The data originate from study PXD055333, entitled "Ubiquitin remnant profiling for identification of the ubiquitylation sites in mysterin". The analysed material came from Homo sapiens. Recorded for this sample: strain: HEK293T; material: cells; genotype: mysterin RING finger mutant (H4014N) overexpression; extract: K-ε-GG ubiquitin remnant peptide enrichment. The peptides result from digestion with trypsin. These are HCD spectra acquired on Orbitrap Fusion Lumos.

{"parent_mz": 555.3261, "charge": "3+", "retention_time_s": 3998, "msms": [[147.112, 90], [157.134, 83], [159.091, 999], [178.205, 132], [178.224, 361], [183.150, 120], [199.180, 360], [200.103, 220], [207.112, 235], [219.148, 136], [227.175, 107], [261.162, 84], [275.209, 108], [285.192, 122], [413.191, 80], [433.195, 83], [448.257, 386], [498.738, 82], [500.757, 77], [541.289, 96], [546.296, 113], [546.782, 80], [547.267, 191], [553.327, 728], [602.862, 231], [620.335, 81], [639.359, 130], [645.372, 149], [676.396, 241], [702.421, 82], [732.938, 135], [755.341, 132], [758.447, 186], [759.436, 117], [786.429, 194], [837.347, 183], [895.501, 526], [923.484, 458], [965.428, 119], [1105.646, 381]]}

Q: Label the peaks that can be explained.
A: 200.103 is b3, 448.257 is y6(2+), 546.296 is y3, 553.327 is y8(2+), 602.862 is y9(2+), 645.372 is y4, 676.396 is y10(2+), 732.938 is y11(2+), 758.447 is y5, 895.501 is y6, 1105.646 is y8

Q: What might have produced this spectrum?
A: AGAIFVPIHLVK(+114.04)ER - very strong, 99%

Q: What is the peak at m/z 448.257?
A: The peak at m/z 448.257 belongs to y6(2+), i.e. the last 6 residues (HLVKER), charge 2+.

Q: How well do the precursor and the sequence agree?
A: The calculated m/z is 555.3263, so the error is -0.3 ppm.

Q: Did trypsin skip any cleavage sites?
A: Zero.

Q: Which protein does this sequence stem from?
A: Uncharacterized protein C15orf39 (C15orf39, Q6ZRI6), residues 839 to 852.